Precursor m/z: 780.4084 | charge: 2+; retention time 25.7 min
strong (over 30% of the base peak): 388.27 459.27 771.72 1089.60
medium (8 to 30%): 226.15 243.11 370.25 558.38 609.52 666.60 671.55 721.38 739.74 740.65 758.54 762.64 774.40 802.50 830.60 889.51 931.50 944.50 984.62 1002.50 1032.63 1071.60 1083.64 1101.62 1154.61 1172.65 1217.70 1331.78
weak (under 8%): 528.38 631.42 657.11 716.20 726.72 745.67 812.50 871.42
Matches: {"EVNKGTEMIVAPGSK": 0.99}
Modified residues: none | Precursor error: -0.2 ppm | Matched intensity: 81% | Cleavages seen: 11 of 14 | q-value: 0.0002 | Measured neutral mass: 1558.802 Da | Order not fixed by the main ion series: P12-K15
Peaks accounted for: 1089.60: y11+, 388.27: y4+, 771.72: prec-H2O++, 459.27: y5+, 666.60: y13++, 609.52: y12++, 1172.65: b11+, 1032.63: y10+, 558.38: y6+, 931.50: y9+, 1154.61: b11-H2O+, 1217.70: y12+, 802.50: y8+, 1101.62: b10+, 1331.78: y13+, 671.55: y7+, 1002.50: b9+, 1071.60: y11-H2O+, 370.25: y4-H2O+, 758.54: b7+, 1083.64: b10-H2O+, 984.62: b9-H2O+, 889.51: b8+, 716.20: y14++, 871.42: b8-H2O+, 528.38: b5+

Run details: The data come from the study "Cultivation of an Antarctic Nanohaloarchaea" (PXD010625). Sample conditions: run type: fraction series; organism: Candidatus Nanohaloarchaeum antarcticus with Halorubrum lacusprofundi (enrichment co-culture); material: cells (whole cell protein extract); extract: SDS-PAGE gel slice, in-gel trypsin digest; fraction: gel slice 52-95 kDa. For digestion, trypsin was used. Source instrument: Orbitrap Fusion Lumos. The fragment scans are low resolution (about ±0.5 m/z).